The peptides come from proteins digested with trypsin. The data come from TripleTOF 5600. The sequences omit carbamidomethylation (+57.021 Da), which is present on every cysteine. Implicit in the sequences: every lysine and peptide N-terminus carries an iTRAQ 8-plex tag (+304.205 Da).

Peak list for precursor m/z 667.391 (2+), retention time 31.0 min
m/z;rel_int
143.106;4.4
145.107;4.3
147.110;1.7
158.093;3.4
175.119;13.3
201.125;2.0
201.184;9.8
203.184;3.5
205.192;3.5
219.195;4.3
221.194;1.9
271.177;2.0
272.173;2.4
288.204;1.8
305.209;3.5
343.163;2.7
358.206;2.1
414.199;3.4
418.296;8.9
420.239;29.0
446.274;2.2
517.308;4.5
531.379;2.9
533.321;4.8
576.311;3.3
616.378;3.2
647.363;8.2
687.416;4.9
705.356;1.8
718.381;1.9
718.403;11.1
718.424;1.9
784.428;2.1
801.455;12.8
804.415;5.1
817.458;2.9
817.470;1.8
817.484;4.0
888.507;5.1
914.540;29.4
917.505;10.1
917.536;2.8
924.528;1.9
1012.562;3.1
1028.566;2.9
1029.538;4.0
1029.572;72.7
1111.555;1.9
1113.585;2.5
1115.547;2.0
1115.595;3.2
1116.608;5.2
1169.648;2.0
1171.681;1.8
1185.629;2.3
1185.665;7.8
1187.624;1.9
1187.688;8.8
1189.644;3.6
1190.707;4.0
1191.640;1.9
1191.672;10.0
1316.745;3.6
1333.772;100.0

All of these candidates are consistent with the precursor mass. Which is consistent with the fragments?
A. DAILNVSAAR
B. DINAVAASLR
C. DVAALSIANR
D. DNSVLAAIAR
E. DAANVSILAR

Option: B; peptide: DINAVAASLR.

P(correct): 0.99
Marked peaks: 158.09 [y1-NH3], 175.12 [y1], 271.18 [y2-NH3], 288.20 [y2], 305.21 [whole tag], 358.21 [y3-NH3], 420.24 [b1], 446.27 [y4], 517.31 [y5], 533.32 [b2], 616.38 [y6], 647.36 [b3], 687.42 [y7], 718.40 [b4], 784.43 [y8-NH3], 801.46 [y8], 817.47 [b5], 888.51 [b6], 914.54 [y9], 1028.57 [b8-H2O], 1029.54 [b8-NH3], 1333.77 [p]